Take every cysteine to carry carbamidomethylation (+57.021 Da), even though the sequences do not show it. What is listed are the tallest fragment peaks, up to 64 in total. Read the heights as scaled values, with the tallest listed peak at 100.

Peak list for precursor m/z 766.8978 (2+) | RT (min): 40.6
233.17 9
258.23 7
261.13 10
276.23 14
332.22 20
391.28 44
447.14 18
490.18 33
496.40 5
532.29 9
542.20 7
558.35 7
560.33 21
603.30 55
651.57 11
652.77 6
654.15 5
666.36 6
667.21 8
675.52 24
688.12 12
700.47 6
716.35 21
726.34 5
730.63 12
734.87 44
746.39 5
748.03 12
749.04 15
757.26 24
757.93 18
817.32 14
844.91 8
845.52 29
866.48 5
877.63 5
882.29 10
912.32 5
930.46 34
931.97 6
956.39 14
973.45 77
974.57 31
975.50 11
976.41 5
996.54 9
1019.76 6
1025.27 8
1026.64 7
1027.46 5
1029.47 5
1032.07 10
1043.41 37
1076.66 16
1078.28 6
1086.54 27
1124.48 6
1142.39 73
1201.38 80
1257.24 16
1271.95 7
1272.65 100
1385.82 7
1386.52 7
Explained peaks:
233.17  a2
258.23  y2-H2O
261.13  b2
276.23  y2
332.22  b3
391.28  y3
447.14  b4
490.18  y4
532.29  a5
542.20  b5-H2O
560.33  b5
603.30  y5
688.12  b6
716.35  y6
757.93  parent-H2O++
817.32  b7
845.52  y7
912.32  b8-H2O
930.46  b8
956.39  y8-NH3
973.45  y8
974.57  y8 M+1
1026.64  b9-NH3
1027.46  b9-NH3 M+1
1043.41  b9
1086.54  y9
1124.48  b10-H2O
1142.39  b10
1201.38  y10
1272.65  y11
1385.82  y12
1386.52  b12
Candidate: M[Oxidation]IADIQEILVDEK
Chance of being right: 0.99
Mods: oxidation on M1 | Theoretical neutral mass: 1531.7804 Da | Error: +0.4 ppm | Intensity explained: 72% | Bonds covered: 12 of 12 | Protein match: Hypoxanthine phosphoribosyltransferase (hpt, A0ABY6HFS5)

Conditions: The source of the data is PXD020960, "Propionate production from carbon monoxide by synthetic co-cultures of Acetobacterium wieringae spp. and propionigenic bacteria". Organisms in this study: Acetobacterium wieringae and Anaerotignum neopropionicum DSM 3847. Cell pellets lysed in SDS buffer with sonication; 60 µg protein run shortly on SDS-PAGE, lane cut into four slices, reduced, alkylated, in-gel trypsin digested, C18 cleanup; nanoLC C18 reversed phase, LTQ-Orbitrap XL positive mode, data-dependent CID MS/MS, label-free quantitation. Experimental condition: strain: Acetobacterium wieringae strain JM + Anaerotignum neopropionicum DSM 3847; material: cell pellet; treatment: carbon monoxide with 20 mM acetate; medium: basal medium with 1 mM formate, 0.1 g/L yeast extract, 20 mM acetate, CO/N2/CO2 (50:30:20) headspace; time: day 15; extract: SDS lysate, in-gel trypsin digest; fraction: gel slice 3. The peptides result from digestion with trypsin. Fragmented by CID. Fragment tolerance: 0.5 m/z.